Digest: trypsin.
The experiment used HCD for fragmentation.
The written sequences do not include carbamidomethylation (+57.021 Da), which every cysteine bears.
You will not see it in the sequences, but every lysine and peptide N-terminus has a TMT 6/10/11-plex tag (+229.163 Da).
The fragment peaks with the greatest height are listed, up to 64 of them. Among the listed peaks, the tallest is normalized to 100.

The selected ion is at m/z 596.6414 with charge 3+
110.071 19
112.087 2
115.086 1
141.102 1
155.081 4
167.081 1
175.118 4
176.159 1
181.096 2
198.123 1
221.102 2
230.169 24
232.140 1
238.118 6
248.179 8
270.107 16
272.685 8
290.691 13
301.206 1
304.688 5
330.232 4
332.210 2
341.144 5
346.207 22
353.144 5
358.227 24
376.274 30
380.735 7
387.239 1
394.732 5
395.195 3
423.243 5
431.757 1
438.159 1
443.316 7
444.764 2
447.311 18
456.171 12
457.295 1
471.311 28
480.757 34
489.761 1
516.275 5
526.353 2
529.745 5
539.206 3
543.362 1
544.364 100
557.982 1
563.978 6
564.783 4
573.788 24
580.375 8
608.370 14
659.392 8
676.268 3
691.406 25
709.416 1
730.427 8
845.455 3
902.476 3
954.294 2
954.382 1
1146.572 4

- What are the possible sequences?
  #1 QLHT[Phospho]PGDADPAK: confident

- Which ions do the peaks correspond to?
  - 544.364: y3
- 480.757: b7-H3PO4²⁺
- 376.274: y1
- 471.311: b2
- 691.406: b4-H3PO4
- 230.169: cleaved tag
- 573.788: b9-H3PO4²⁺
- 358.227: b1
- 346.207: b4-H3PO4²⁺
- 110.071: imm. H
- 447.311: y2
- 270.107: int(PGD)
- 608.370: b3
- 456.171: int(PGDAD)
- 659.392: y4
- 580.375: a3
- 272.685: y3²⁺
- 730.427: y5
- 443.316: a2
- 563.978: precursor-H3PO4³⁺
- 423.243: b6-H3PO4²⁺
- 394.732: b5-H3PO4²⁺
- 516.275: b8-H3PO4²⁺
- 529.745: b7²⁺
- 304.688: b3²⁺
- 341.144: int(PGDA)
- 1146.572: b9-H3PO4
- 330.232: a1
- 155.081: int(PG)
- 902.476: y7
- 395.195: b4²⁺
- 845.455: y6
- 526.353: y3-H2O

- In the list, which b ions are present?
  b1, b2, b3, b4 and b7.